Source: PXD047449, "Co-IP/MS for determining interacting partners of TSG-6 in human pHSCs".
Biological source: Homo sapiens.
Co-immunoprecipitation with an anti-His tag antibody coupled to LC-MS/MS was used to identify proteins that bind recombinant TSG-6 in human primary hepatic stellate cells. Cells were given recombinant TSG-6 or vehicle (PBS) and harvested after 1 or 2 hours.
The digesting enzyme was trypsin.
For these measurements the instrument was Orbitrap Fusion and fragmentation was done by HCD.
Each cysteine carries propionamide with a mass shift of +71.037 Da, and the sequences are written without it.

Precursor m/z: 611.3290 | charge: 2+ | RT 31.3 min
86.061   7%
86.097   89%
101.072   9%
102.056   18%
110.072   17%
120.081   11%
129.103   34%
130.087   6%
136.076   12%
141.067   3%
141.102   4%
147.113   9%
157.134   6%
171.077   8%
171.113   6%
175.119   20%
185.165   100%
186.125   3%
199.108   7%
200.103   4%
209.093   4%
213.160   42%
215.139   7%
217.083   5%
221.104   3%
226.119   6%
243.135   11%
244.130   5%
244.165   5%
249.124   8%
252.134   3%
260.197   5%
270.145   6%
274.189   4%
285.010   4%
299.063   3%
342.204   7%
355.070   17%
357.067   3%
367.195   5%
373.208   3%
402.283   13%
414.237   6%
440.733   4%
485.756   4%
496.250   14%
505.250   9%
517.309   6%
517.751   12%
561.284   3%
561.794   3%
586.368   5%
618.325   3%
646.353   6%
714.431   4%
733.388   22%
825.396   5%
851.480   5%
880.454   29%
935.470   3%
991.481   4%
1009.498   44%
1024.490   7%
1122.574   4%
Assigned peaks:
- imm(L/I), 86.097
- imm(E), 102.056
- imm(F), 120.081
- y1, 175.119
- a2, 185.165
- b2, 213.160
- int IE-28, 215.139
- int SE, 217.083
- int IE, 243.135
- int DK, 244.130
- y2, 274.189
- b3, 342.204
- y6(2+), 367.195
- y3, 402.283
- y7(2+), 440.733
- y8-18(2+), 496.250
- y8(2+), 505.250
- y4, 517.309
- y9(2+), 561.794
- y5, 646.353
- y6, 733.388
- y7, 880.454
- y8-18, 991.481
- y8, 1009.498
- y9, 1122.574
Suggested sequence: VIEFSEDKVR
ID confidence: 0.99
Also possible: none close
Theoretical neutral mass: 1220.6401 Da; Precursor mass error: +2.7 ppm; Explained intensity: 65%; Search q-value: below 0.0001; Protein: Tight junction-associated protein 1 (TJAP1, Q5JTD0); Location: 331-340; Taxon: Homo sapiens; Neutral mass: 1220.643 Da; Residues the ladder does not order: none